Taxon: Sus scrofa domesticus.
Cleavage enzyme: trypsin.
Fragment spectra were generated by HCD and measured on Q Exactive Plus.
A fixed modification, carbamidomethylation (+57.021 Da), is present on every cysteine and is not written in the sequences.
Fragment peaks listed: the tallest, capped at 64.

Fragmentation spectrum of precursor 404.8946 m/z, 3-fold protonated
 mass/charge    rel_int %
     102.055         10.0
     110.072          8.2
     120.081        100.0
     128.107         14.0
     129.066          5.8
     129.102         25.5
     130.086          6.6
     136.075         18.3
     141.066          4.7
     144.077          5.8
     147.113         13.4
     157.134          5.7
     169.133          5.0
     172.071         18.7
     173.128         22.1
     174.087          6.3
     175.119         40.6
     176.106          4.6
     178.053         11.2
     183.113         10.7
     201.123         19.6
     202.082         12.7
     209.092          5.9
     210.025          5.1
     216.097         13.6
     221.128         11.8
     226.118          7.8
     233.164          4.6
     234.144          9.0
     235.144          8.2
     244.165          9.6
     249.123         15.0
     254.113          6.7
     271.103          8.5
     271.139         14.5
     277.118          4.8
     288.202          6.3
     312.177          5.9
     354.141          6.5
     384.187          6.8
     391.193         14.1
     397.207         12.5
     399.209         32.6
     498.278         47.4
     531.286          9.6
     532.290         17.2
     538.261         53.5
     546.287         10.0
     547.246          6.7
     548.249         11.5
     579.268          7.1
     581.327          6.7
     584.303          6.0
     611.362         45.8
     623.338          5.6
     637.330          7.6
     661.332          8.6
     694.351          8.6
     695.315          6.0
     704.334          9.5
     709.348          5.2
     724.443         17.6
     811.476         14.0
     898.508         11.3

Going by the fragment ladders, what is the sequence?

The neutral mass of the precursor (m/z 404.8946, 3+) is 1211.662 Da.

y ladder as read from the C-terminus, with water plus a proton (19.018) as the base:
y1 175.119: +156.101 = R
y2 312.177: +137.058 = H
y3 399.209: +87.032 = S
y4 498.278: +99.069 = V
y5 611.362: +113.084 = L/I
y6 724.443: +113.081 = L/I
y7 811.476: +87.033 = S
y8 898.508: +87.032 = S
The last y ion falls 314.16 short of MH+, which corresponds to a gap that fits K + W (order open)

Sequence with mass gaps: {314.16}SSLLVSHR. Each L may be isoleucine.

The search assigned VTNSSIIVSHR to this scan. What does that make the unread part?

- VTN: calculated 314.159, observed 314.16
Calculated mass 1211.662 Da; observed 1211.662 Da.

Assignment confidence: very strong, 99%
Peak labels: [(110.072, "imm H"), (173.128, "a2"), (175.119, "y1"), (183.113, "b2-H2O"), (201.123, "b2"), (312.177, "y2"), (384.187, "b4-H2O"), (399.209, "y3"), (498.278, "y4"), (584.303, "b6-H2O"), (611.362, "y5"), (724.443, "y6"), (811.476, "y7"), (898.508, "y8")]